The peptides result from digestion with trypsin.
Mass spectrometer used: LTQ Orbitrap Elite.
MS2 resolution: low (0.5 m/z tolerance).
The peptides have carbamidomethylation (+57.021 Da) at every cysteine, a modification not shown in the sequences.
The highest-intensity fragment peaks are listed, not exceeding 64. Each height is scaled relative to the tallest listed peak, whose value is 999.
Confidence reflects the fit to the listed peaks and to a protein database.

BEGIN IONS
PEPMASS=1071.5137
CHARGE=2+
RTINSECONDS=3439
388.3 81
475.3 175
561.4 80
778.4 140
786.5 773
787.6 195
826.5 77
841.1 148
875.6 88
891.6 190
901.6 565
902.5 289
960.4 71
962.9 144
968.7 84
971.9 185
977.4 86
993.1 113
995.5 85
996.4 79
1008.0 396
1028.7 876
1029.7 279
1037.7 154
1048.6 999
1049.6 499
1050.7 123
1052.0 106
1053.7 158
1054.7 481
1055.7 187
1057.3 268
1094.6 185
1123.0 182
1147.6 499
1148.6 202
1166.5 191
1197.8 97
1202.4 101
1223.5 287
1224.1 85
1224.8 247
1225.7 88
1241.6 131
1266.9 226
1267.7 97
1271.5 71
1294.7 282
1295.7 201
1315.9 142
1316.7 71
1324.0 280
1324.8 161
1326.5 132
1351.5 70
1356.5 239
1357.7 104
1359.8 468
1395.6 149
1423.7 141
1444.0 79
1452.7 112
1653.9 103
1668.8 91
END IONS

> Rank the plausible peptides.
VTSSNDDEFVFDPTLSIQK 0.99

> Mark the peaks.
1048.6 = y9, 786.5 = y7, 901.6 = y8, 1147.6 = y10, 1049.6 = y9 13C, 902.5 = y8 13C, 1223.5 = b11-H2O, 1294.7 = y11, 1356.5 = b12, 1148.6 = y10 13C, 1295.7 = y11 13C, 787.6 = y7 13C, 971.9 = y17++, 1094.6 = b10, 475.3 = y4, 1423.7 = y12, 1241.6 = b11, 1357.7 = b12 13C, 1653.9 = y14, 875.6 = y15-H2O++, 977.4 = b9-H2O, 995.5 = b9, 388.3 = y3

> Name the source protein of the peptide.
Uncharacterized protein (Tb07.27M11.140, Q57WU2), residues 49 to 67.

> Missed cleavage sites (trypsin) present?
The peptide contains none.